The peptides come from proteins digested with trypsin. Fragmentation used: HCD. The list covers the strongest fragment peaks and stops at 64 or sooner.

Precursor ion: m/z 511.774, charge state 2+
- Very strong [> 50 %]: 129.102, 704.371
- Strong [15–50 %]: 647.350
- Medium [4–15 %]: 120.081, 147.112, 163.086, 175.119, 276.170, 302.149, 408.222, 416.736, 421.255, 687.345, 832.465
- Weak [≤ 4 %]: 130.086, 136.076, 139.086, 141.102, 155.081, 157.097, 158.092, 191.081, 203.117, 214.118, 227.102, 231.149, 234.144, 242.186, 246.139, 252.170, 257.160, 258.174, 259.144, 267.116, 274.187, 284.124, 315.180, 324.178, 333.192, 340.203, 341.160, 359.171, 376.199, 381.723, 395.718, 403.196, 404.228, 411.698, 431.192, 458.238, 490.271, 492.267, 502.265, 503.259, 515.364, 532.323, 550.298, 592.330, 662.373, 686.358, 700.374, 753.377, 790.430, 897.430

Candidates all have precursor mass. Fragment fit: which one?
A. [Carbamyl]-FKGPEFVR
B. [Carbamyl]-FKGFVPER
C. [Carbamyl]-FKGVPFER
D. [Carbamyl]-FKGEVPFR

Choice A ([Carbamyl]-FKGPEFVR). How many b and y ions match? 11 for A, 8 for B, 8 for C and 8 for D.

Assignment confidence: confident
Assignments: 120.08 -> imm. F, 155.08 -> internal-GP, 158.09 -> y1-NH3, 163.09 -> a1, 175.12 -> y1, 191.08 -> b1, 227.10 -> internal-PE, 257.16 -> y2-NH3, 274.19 -> y2, 284.12 -> internal-GPE, 302.15 -> b2-NH3, 324.18 -> y5²⁺, 359.17 -> b3-NH3, 376.20 -> b3, 404.23 -> y3-NH3, 408.22 -> y7-NH3²⁺, 416.74 -> y7²⁺, 421.26 -> y3, 431.19 -> internal-GPEF, 503.26 -> prec-NH3²⁺, 550.30 -> y4, 647.35 -> y5, 686.36 -> y6-H2O, 687.35 -> y6-NH3, 704.37 -> y6, 832.47 -> y7